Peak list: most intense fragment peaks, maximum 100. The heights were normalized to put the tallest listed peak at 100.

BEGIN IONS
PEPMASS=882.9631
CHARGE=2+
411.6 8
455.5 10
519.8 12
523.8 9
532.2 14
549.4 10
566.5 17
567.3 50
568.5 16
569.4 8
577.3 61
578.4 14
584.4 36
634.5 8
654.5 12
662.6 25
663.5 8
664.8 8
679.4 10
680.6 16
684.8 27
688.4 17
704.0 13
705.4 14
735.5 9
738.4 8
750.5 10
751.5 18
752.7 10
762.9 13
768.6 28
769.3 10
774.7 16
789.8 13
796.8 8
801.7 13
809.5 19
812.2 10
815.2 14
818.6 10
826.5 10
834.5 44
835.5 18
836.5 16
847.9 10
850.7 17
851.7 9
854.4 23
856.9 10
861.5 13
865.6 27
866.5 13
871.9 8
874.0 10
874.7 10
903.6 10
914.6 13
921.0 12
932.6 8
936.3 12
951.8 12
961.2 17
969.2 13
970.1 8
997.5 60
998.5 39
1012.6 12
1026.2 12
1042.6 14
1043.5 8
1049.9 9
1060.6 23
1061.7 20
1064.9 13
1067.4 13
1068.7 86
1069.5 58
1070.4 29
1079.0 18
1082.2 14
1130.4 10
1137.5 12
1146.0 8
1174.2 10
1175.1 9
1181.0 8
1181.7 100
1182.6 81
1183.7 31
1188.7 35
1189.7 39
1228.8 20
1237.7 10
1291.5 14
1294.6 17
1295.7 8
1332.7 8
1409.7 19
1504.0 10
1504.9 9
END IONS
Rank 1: TALANIIAYEQPFADK, probability 99%
Mods: none
Monoisotopic mass: 1763.9094 Da
Error: +1.3 ppm
Intensity explained: 51%
Bond coverage: 9 of 15
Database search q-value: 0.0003
Precursor neutral mass: 1763.912 Da
Residues whose order the peaks leave open: T1-A2, L3-N5, P12-A14, D15-K16
Annotated peaks: 577.3 [y5]; 705.4 [y6]; 834.5 [y7]; 997.5 [y8]; 1068.7 [y9]; 1181.7 [y10]; 1294.6 [y11]; 796.8 [y14(2+)]; 584.4 [b6]; 768.6 [b8]; 1060.6 [b10]; 1188.7 [b11]; 1504.0 [b14]; 688.4 [y6-17]; 566.5 [b6-18]; 567.3 [b6-17]; 679.4 [b7-18]; 680.6 [b7-17]; 750.5 [b8-18]; 751.5 [b8-17]; 1042.6 [b10-18]; 874.0 [prec-18(2+)]; 568.5 [b6-17 isotope]; 578.4 [y5 isotope]; 752.7 [b8-17 isotope]; 835.5 [y7 isotope]; 998.5 [y8 isotope]; 1043.5 [b10-18 isotope]; 1069.5 [y9 isotope]; 1182.6 [y10 isotope]; 1295.7 [y11 isotope]; 1504.9 [b14 isotope]

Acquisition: The study's record names Bathymodiolus thermophilus and Bathymodiolus azoricus. Recorded for this sample: material: gill tissue. The digestion used trypsin. Expect fragment mass errors of up to 0.5 m/z.